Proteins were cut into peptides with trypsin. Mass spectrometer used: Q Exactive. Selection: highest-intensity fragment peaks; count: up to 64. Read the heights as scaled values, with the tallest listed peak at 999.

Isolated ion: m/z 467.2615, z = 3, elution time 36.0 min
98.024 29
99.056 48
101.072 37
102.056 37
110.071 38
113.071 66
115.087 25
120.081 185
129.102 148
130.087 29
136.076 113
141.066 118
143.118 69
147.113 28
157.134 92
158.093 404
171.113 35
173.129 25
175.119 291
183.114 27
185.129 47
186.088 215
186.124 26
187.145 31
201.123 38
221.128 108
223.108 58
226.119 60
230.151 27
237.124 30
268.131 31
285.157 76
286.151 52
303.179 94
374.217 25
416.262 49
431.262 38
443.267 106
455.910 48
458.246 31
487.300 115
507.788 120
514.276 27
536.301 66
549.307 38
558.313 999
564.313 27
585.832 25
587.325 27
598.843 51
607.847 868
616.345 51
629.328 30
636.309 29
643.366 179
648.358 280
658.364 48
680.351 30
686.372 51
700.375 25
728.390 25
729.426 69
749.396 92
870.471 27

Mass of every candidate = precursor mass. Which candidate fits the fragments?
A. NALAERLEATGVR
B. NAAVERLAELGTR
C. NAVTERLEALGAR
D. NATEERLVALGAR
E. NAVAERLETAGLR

C. Number of matched b and y ions: 4 for A, 4 for B, 14 for C, 8 for D and 7 for E.

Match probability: 99%
Peak assignments: y10++ at 558.313; y11++ at 607.847; a2 at 158.093; y1 at 175.119; b2 at 186.088; y12++ at 643.366; y9++ at 507.788; y5 at 487.300; y8++ at 443.267; y3 at 303.179; internal-AL-CO at 157.134; b3 at 285.157; internal-AV-CO at 143.118; y7 at 729.426; y3-NH3 at 286.151; y6 at 616.345; y11-H2O++ at 598.843; y4 at 416.262; internal-AL at 185.129; b10++ at 549.307; internal-VT at 201.123; imm E at 102.056; internal-AV at 171.113; b3-NH3 at 268.131; internal-VT-H2O at 183.114; internal-VT-CO at 173.129